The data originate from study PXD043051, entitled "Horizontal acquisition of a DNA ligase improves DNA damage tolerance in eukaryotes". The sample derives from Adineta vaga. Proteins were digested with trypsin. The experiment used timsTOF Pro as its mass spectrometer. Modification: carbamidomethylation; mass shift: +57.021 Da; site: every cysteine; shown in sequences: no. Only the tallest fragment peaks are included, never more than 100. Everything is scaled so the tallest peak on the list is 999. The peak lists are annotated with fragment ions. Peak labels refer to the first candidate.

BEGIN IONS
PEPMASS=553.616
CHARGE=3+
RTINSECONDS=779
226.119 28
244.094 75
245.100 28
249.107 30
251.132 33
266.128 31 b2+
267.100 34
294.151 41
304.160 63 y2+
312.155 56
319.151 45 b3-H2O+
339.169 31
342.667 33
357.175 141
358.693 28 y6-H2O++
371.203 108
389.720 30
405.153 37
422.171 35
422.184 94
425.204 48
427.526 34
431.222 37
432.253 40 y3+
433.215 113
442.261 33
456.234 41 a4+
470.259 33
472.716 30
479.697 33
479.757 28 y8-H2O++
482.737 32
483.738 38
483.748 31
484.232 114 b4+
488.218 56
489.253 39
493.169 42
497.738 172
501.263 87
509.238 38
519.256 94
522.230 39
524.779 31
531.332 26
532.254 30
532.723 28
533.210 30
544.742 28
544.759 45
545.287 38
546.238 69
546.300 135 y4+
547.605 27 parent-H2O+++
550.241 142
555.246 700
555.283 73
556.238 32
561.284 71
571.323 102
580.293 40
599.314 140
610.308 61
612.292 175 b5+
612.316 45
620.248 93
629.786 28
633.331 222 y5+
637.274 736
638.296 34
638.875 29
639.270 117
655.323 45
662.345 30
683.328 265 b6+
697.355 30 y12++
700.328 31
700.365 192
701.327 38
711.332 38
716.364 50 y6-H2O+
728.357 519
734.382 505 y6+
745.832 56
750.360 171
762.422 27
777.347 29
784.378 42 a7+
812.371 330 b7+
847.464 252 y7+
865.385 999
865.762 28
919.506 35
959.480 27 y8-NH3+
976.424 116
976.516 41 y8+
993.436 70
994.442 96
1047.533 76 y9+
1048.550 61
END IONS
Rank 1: HQAFQAEITSNKER 0.99
Mods: none
Chemical formula: C70H111N23O24
Intensity explained: 26%
Cleavages seen: 10 of 13
Order not fixed by the main ion series: H1-Q2, A3-F4, E13-R14